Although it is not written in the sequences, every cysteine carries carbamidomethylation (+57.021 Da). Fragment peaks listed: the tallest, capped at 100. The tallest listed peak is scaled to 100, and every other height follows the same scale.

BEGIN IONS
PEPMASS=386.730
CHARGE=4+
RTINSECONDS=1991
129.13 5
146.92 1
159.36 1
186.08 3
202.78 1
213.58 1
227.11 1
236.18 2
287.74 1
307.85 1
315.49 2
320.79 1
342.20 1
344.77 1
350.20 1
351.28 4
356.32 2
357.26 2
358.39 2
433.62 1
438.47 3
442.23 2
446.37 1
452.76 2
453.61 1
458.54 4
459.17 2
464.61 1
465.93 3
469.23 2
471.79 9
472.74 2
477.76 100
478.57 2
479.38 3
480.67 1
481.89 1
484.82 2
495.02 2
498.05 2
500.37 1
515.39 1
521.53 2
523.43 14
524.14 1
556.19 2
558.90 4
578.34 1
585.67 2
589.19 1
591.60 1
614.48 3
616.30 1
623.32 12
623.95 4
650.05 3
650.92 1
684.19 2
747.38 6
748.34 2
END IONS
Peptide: LGKEAGLKPFEQVK, 0.99
PTMs: none | Molecular formula: C71H118N18O20 | Matched intensity: 62% | Protein's organism: Mus musculus
Fragment matches:
471.79,y13-H2O 3+
477.76,y13 3+
521.53,b10 2+
523.43,y9 2+
556.19,b6
558.90,y10 2+
623.32,y11 2+
747.38,y6
748.34,y6 M+1

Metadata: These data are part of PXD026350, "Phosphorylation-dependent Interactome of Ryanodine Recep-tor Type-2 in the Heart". The sample is from Mus musculus. Experimental condition: material: heart ventricle lysate. Protease used: trypsin. Measured on LTQ Orbitrap Discovery (CID). Fragment masses are of low resolution, good to about 0.5 m/z.